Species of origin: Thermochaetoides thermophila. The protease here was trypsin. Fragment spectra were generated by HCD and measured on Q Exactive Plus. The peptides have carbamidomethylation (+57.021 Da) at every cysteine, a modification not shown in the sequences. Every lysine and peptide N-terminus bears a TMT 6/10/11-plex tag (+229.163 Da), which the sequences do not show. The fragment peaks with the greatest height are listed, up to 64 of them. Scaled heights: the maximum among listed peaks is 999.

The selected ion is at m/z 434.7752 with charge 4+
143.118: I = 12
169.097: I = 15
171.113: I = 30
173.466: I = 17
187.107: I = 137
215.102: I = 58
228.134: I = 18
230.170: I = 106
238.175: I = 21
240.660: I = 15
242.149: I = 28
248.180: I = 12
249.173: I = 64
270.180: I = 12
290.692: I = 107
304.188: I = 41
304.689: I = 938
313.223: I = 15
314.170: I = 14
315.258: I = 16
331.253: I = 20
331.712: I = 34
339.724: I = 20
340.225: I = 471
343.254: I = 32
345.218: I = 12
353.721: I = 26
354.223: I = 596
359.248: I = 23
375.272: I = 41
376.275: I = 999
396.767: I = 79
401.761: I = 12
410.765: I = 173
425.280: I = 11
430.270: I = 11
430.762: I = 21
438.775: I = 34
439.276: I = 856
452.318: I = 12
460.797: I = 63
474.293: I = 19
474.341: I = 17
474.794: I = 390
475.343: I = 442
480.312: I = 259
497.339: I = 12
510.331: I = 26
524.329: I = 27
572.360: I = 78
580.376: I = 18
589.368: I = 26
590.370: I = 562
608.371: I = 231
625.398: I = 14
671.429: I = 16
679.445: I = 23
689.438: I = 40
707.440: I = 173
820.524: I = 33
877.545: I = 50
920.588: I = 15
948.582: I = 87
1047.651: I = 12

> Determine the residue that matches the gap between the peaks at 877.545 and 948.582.
Gap of 71.037 observed, consistent with residue mass 71.037 for alanine (A).

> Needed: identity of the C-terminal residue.
That is lysine (K).

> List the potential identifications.
IHQVIGAVVDVK - 0.99

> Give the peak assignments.
143.12 (internal IG-CO), 171.11 (internal IG), 187.11 (internal VD-CO), 215.10 (internal VD), 228.13 (internal QV), 230.17 (cleaved tag), 238.18 (y2^2), 240.66 (b2^2), 242.15 (internal IGA), 270.18 (internal VIG), 304.69 (b3^2), 314.17 (internal VVD), 315.26 (a1), 343.25 (b1), 345.22 (y4^2), 354.22 (b4^2), 359.25 (y1-NH3), 376.28 (y1), 401.76 (b5-H2O^2), 410.77 (b5^2), 430.76 (b6-NH3^2), 439.28 (b6^2), 452.32 (a2), 474.79 (b7^2), 475.34 (y2), 480.31 (b2), 524.33 (b8^2), 572.36 (y3-H2O), 580.38 (a3), 590.37 (y3), 608.37 (b3), 671.43 (y4-H2O), 679.45 (a4), 689.44 (y4), 707.44 (b4), 820.52 (b5), 877.55 (b6), 920.59 (a7), 948.58 (b7), 1047.65 (b8)

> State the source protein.
ATP synthase subunit beta (CTHT_0006240, G0RYC9, Chaetomium thermophilum), residues 55 to 66.

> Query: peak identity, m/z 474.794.
Peak m/z 474.794 -> b7^2: the first 7 residues (IHQVIGA), charge 2+.

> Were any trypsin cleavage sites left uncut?
No site was missed.